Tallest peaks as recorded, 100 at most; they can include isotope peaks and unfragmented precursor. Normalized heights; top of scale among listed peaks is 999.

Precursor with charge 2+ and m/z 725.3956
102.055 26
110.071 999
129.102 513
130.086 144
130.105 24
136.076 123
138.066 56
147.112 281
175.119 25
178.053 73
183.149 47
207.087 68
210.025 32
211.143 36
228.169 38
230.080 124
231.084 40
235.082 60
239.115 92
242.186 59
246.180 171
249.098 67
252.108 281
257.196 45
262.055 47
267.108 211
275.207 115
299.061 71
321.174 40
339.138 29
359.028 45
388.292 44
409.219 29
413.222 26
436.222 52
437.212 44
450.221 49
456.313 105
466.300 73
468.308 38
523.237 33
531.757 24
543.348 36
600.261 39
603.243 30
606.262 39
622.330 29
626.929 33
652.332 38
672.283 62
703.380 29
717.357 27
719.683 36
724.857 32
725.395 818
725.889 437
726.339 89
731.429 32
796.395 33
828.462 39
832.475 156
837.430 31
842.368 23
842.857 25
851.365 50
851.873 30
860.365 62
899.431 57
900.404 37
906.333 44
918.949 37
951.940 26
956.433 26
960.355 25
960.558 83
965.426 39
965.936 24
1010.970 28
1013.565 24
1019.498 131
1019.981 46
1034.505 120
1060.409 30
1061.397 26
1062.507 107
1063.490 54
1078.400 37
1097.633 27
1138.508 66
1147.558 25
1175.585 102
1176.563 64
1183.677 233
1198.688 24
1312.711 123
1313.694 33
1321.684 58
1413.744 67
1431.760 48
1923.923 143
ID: HEGLK(+57.02)NYYLKK
Reliability: 0.90
Alternatives: nothing close
Formula: C67H104N18O18
Calculated mass: 1448.7776 Da
Explained intensity: 52%
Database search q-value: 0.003
Marked peaks: H immonium at 110.071, p²⁺ at 725.395, y1-H2O at 129.102, y1 at 147.112, y9 at 1183.677, b2 at 267.108, y1-NH3 at 130.086, Y immonium at 136.076, y10 at 1312.711, a8 at 1034.505, y2 at 275.207, b8 at 1062.507, b9 at 1175.585, a2 at 239.115, b2-H2O at 249.098, b7 at 899.431, b7²⁺ at 450.221, y2-H2O at 257.196, b4 at 437.212, y3 at 388.292, y6 at 828.462, b10²⁺ at 652.332, b8-NH3²⁺ at 523.237, b5 at 622.330, a4 at 409.219, E immonium at 102.055, y1-H2O+i at 130.105, b8²⁺ at 531.757, y7 at 1013.565

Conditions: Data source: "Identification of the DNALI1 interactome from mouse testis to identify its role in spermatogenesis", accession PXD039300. Taxon: Mus musculus. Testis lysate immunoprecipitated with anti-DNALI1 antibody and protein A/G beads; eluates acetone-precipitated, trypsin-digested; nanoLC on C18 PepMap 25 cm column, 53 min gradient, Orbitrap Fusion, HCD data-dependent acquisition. The sample: material: testis; genotype: wild type; treatment: anti-DNALI1 immunoprecipitation; extract: anti-DNALI1 immunoprecipitate; method: Orbitrap Fusion HCD DDA. Cleaved with trypsin. Fragment peaks have been charge-reduced to 1+ wherever their charge could be determined.